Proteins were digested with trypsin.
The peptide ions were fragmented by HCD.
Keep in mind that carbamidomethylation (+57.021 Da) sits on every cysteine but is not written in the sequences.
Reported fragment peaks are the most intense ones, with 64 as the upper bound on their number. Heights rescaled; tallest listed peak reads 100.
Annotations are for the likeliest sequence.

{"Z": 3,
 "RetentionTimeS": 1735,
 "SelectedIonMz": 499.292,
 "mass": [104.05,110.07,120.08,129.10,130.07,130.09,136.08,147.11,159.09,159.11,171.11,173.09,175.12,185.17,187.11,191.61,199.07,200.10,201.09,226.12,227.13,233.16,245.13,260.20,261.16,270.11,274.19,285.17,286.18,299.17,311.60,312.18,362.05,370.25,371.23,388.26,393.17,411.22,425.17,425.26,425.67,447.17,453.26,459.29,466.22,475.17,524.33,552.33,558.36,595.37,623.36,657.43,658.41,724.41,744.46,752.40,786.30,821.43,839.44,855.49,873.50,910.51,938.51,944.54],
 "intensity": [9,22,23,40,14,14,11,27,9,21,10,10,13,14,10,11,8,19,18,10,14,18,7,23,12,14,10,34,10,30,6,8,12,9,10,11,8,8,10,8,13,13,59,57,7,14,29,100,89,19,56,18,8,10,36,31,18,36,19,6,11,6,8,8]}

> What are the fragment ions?
mz,ion
129.10,y1-H2O
130.09,y1-NH3
147.11,y1
159.11,internal-SV-CO
171.11,internal-AV
173.09,internal-AE-CO
187.11,internal-SV
191.61,b3^2
200.10,internal-AQ
201.09,internal-AE
226.12,internal-QP
227.13,b4^2
260.20,y2
285.17,b2
286.18,internal-SVV
299.17,internal-VAQ
312.18,b6^2
370.25,y3-H2O
371.23,y3-NH3
388.26,y3
411.22,b8-H2O^2
425.26,a4
453.26,b4
459.29,y4
524.33,a5
552.33,b5
558.36,y5
595.37,a6
623.36,b6
657.43,y6
724.41,a7
744.46,y7
752.40,b7
821.43,b8-H2O
839.44,b8
855.49,y8-H2O
873.50,y8
910.51,a9
938.51,b9
944.54,y9

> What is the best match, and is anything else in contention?
RQPAVAESVVAQIK (0.99)

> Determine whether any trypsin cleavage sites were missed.
1 left uncut: after R1.